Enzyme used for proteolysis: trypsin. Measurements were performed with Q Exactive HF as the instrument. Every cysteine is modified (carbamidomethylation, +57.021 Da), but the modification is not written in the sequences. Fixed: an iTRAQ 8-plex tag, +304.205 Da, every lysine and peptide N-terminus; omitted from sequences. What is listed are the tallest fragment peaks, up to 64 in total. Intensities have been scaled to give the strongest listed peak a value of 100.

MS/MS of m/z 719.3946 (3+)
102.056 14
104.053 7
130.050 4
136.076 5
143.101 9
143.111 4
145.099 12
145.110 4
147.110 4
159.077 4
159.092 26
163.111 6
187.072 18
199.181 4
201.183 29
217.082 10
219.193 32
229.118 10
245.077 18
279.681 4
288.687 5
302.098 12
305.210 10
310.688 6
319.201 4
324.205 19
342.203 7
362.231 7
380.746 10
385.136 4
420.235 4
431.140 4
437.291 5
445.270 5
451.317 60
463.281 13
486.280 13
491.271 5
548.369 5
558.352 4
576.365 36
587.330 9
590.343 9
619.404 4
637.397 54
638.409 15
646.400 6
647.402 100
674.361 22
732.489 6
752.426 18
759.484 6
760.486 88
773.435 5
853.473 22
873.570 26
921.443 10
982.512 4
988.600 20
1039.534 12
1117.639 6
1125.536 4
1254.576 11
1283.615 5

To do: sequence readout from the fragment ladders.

A neutral mass of 2155.162 Da follows from the precursor at m/z 719.3946 with charge 3+.

y ladder, read from the C-terminal end, beginning with water plus a proton (19.018):
y1 451.317: +432.299 = K(+304.21)
y2 637.397: +186.080 = W
y3 752.426: +115.029 = D
y4 853.473: +101.047 = T
y5 982.512: +129.039 = E
y6 1039.534: +57.022 = G
y8 1283.615: +244.081 = perhaps D + E, or M(+15.99) + P (order unknown)
MH+ - last y ion: 872.55 = an unresolved gap

With a proton (1.007) as the starting point, the b ladder from the N-terminus reads:
b1 362.231: +361.224 = G with the terminal +304.21
b2 463.281: +101.050 = T
b3 576.365: +113.084 = L/I
b4 647.402: +71.037 = A
b5 760.486: +113.084 = L/I
b6 873.570: +113.084 = L/I
b7 988.600: +115.030 = D
b8 1117.639: +129.039 = E

The peptide matched here is GTLALIDEGETDWK; its mass is calculated as 2155.162 Da. The ladders do not distinguish L from I.

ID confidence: very high
Interpreted peaks:
mz,ion
647.402,b4
760.486,b5
451.317,y1
637.397,y2
576.365,b3
873.570,b6
159.092,immonium W
853.473,y4
988.600,b7
752.426,y3
245.077,int DE
187.072,int EG
102.056,immonium E
463.281,b2
302.098,int DEG
1039.534,y6
229.118,int ID
217.082,int TD
305.210,cleaved tag
362.231,b1
342.203,int LID
1117.639,b8
732.489,a5
310.688,y2-NH3++
1283.615,y8
548.369,a3
445.270,b2-H2O
431.140,int DEGE
558.352,b3-H2O
619.404,a4
319.201,y2++
159.077,int EG-CO
982.512,y5